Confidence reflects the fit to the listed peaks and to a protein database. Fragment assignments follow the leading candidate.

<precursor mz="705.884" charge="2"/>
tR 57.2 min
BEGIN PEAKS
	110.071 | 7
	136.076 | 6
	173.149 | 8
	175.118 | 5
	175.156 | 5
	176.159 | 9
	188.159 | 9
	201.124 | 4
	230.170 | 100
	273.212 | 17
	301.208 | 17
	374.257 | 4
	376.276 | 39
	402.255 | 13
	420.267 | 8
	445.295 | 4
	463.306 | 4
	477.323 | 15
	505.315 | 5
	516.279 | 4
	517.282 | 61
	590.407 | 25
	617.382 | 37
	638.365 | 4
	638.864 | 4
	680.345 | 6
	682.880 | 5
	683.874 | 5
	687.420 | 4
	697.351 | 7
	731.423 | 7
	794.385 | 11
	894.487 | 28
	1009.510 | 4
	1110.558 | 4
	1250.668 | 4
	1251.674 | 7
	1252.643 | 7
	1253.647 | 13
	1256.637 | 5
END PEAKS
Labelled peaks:
Y immonium 136.076
whole tag 230.170
a1 273.212
b1 301.208
a2 374.257
y1 376.276
b2 402.255
y2-H2O 445.295
y2 463.306
b3 517.282
y4 617.382
b4 680.345
y5 731.423
b5 794.385
y6 894.487
y7 1009.510
y8 1110.558
Putative peptide: [TMT6plex]-ATN[Deamidated]YNPGSK[TMT6plex]
Chance of being right: 0.99
Competing matches: none close
Chemical formula: C56[13C]8H101N13[15N]2O20 | Theoretical neutral mass: 1409.7556 Da | Matched intensity: 68% | Backbone bonds with an ion: 7 of 8 | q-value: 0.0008 | Residues the ladder does not order: P6-G7

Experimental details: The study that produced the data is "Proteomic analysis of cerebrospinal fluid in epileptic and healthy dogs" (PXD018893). The biological source of the sample is Canis lupus familiaris. Sample conditions: material: cerebrospinal fluid. For digestion, trypsin was used. Which instrument? Q Exactive Plus.